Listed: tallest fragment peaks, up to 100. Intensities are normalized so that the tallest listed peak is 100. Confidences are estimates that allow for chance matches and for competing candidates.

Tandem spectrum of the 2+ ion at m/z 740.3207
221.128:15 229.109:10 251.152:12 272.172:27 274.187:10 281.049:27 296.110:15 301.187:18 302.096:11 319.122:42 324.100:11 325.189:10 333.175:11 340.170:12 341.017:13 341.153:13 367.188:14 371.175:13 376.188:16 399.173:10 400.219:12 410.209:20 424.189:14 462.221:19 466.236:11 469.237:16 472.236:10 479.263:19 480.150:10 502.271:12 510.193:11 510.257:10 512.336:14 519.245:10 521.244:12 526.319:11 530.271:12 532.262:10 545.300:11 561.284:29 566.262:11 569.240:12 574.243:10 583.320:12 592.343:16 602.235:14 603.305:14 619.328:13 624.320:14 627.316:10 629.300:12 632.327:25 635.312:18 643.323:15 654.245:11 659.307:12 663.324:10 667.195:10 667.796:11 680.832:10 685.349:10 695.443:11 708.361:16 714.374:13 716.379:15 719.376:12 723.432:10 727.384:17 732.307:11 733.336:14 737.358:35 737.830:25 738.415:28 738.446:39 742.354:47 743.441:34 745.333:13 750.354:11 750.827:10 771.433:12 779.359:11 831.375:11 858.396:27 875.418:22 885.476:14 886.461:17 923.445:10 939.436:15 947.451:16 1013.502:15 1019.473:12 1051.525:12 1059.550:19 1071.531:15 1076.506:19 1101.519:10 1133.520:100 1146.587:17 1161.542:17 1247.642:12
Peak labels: 1133.52 [y12+], 319.12 [a2+], 561.28 [y5+], 858.40 [y8-NH3+], 632.33 [y6+], 875.42 [y8+], 462.22 [y4+], 1076.51 [y11+], 1019.47 [y10+], 333.18 [y3+]
Candidates:
1. C[Carbamidomethyl]WGGGSGWAVEDAK [very high, 99%]
Modified residues: carbamidomethylation on C1; Theoretical neutral mass: 1478.6249 Da; Matched intensity: 19%; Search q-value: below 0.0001

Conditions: This sample is of Arabidopsis thaliana origin. Experimental condition: extract: IgG bead affinity purification, in-gel tryptic digest. Digestion enzyme: trypsin. Measured on maXis.